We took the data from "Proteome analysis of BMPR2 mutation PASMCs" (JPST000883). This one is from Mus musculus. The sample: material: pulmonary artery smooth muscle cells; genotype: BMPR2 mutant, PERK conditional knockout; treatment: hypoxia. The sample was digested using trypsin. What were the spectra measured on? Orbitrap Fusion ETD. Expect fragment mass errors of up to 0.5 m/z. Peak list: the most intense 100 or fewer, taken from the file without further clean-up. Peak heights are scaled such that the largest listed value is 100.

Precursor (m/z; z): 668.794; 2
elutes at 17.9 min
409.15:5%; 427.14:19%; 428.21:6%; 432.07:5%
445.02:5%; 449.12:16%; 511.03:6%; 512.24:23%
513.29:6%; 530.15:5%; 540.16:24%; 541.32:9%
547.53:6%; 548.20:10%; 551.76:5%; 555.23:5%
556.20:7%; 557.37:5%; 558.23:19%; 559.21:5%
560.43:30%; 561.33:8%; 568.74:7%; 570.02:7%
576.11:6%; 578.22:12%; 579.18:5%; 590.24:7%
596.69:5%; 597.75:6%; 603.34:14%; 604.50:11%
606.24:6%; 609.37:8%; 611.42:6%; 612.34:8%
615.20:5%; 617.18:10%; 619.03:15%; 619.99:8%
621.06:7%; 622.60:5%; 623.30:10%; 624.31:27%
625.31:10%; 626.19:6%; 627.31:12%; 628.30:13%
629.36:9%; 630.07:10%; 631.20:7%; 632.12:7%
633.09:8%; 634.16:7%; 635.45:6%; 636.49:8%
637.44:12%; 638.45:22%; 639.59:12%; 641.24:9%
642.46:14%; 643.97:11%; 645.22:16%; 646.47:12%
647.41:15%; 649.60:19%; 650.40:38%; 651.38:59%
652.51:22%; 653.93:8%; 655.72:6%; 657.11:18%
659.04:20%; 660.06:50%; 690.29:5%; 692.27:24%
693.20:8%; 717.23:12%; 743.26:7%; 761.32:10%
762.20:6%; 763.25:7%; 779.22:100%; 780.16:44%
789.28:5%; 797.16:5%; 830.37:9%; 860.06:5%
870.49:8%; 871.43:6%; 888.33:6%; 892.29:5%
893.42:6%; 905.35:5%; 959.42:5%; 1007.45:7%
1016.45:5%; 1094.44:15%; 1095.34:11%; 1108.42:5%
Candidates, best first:
* ELSDISNENC[+57.0215]R: 99%
Mods: carbamidomethylation on C10 | Molecular formula: C51H85N17O23S | Monoisotopic mass: 1335.5725 Da | Explained intensity: 34% | Cleavages seen: 7 of 10 | Protein match: Transmembrane glycoprotein NMB (Gpnmb, Q99P91) | Location: 364-374 | Protein's organism: Mus musculus | Peptide ends: one end was not made by the enzyme
Explained peaks: y6 = 779.22 | parent-H2O^2 = 660.06 | y6+i = 780.16 | y5 = 692.27 | b5-H2O = 540.16 | b4-H2O = 427.14 | b5 = 558.23 | y3 = 449.12 | b6 = 645.22 | y9 = 1094.44 | b6-H2O = 627.31 | y4 = 578.22 | y9+i = 1095.34 | b5-H2O+i = 541.32 | y5+i = 693.20 | y8 = 1007.45 | b4-H2O+i = 428.21 | b8 = 888.33 | y7 = 892.29 | b5+i = 559.21 | y3-NH3 = 432.07 | y4+i = 579.18